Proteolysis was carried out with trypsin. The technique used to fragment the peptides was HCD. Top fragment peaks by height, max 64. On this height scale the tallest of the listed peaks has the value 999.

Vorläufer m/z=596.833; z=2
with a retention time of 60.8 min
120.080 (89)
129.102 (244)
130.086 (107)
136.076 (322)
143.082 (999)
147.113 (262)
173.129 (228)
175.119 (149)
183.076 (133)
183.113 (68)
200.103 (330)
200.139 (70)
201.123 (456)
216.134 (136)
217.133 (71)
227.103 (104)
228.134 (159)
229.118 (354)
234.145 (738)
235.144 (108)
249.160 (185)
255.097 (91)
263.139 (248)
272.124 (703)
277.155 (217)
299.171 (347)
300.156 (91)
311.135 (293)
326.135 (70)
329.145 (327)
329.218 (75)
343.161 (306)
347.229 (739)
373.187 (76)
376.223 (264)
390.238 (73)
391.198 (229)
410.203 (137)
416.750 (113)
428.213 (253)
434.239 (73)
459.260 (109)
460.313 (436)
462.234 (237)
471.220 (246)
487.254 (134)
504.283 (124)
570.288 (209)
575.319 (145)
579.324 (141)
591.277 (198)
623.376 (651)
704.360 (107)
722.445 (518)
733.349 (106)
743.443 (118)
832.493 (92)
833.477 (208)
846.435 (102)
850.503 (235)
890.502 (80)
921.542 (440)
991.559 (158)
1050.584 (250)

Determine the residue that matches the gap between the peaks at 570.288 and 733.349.
The gap equals 163.061 and corresponds to tyrosine (Y), which has a residue mass of 163.063.

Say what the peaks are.
147.11 = y1; 234.15 = y2; 347.23 = y3; 460.31 = y4; 623.38 = y5; 722.45 = y6; 850.50 = y7; 921.54 = y8; 1050.58 = y9; 143.08 = b1; 272.12 = b2; 343.16 = b3; 471.22 = b4; 570.29 = b5; 733.35 = b6; 846.44 = b7; 129.10 = y1-H2O; 130.09 = y1-NH3; 216.13 = y2-H2O; 329.22 = y3-H2O; 832.49 = y7-H2O; 833.48 = y7-NH3; 416.75 = y7-H2O^2+; 173.13 = internal LS-CO; 183.11 = internal LS-H2O; 200.10 = internal AQ; 200.14 = internal QV-CO; 201.12 = internal LS; 228.13 = internal QV; 235.14 = internal VY-CO; 249.16 = internal YI-CO; 263.14 = internal VY; 277.16 = internal YI; 299.17 = internal AQV; 311.14 = internal EAQ-H2O; 329.15 = internal EAQ; 376.22 = internal VYI; 390.24 = internal YIL; 391.20 = internal QVY; 428.21 = internal EAQV; 462.23 = internal AQVY; 504.28 = internal QVYI; 136.08 = Y immonium

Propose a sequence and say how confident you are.
[Carbamyl]-VEAQVYILSK - firm

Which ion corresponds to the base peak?
That's b1 at m/z 143.082, in other words the first residue (V), charge 1+.

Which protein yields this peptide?
Elongation factor Tu, mitochondrial (TUFM, P49411), residues 355 to 364.